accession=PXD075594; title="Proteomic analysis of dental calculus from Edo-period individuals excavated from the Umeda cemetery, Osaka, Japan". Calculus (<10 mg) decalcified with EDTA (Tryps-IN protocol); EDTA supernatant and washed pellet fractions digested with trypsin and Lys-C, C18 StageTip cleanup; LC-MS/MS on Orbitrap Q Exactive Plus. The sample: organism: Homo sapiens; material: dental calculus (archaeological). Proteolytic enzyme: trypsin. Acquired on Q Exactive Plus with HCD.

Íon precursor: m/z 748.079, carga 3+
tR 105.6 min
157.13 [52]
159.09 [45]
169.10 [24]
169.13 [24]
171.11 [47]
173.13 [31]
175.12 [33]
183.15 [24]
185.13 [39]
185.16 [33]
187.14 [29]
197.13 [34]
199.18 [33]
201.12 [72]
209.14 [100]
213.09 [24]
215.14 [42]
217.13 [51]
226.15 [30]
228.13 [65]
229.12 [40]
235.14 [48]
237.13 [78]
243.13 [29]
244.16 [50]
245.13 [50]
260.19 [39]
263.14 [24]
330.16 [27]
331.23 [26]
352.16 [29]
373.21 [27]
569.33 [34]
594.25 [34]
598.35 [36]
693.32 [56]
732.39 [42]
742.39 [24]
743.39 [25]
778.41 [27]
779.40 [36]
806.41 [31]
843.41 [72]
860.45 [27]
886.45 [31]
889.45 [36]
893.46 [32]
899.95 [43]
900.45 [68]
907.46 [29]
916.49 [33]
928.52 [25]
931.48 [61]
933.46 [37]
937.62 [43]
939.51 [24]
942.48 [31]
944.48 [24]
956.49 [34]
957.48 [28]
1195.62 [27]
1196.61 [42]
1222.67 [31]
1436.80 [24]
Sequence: HVDQNVITLNADHIDLLAIK 99%
PTMs: none
Calculated mass: 2241.2117 Da
Share of listed intensity explained: 31%
Backbone bonds with an ion: 11 of 19
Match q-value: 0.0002
Precursor neutral mass: 2241.215 Da
Identified fragments: a2 = 209.14, b2 = 237.13, y2 = 260.19, y3 = 331.23, b3 = 352.16, b5 = 594.25, b6 = 693.32, precursor-17^3 = 742.39, b7 = 806.41, b15^2 = 843.41, b8-18 = 889.45, b16^2 = 899.95, b16^2 isotope = 900.45, b8 = 907.46, b17^2 = 956.49, y11 = 1222.67, y13 = 1436.80